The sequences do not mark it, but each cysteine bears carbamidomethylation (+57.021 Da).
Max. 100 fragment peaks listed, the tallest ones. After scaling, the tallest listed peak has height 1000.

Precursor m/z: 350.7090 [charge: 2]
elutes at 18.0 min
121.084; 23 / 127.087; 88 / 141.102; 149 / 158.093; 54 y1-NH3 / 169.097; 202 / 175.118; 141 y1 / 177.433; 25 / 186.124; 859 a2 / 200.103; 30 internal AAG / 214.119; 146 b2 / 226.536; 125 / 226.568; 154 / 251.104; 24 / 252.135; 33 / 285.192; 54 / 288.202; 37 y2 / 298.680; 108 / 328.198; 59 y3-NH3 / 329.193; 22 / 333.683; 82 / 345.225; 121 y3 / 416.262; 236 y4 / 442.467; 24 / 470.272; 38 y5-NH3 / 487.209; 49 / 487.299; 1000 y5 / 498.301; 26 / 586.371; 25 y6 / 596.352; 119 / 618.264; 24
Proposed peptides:
- NVAAGIR [0.99]
Modifications: none | Formula: C29H53N11O9 | Calculated monoisotopic mass: 699.4028 Da | Error: +1.0 ppm | Intensity explained: 67% | Bond coverage: 6 of 6 | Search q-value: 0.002 | Neutral mass: 699.403 Da | Specificity: one end was not made by the enzyme | Residues the ladder does not order: none

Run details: Organism of origin: Fervidobacterium islandicum. Conditions of this sample: strain: H-21; genome: CP126499. The protease used was trypsin. MS used: Orbitrap Exploris 480.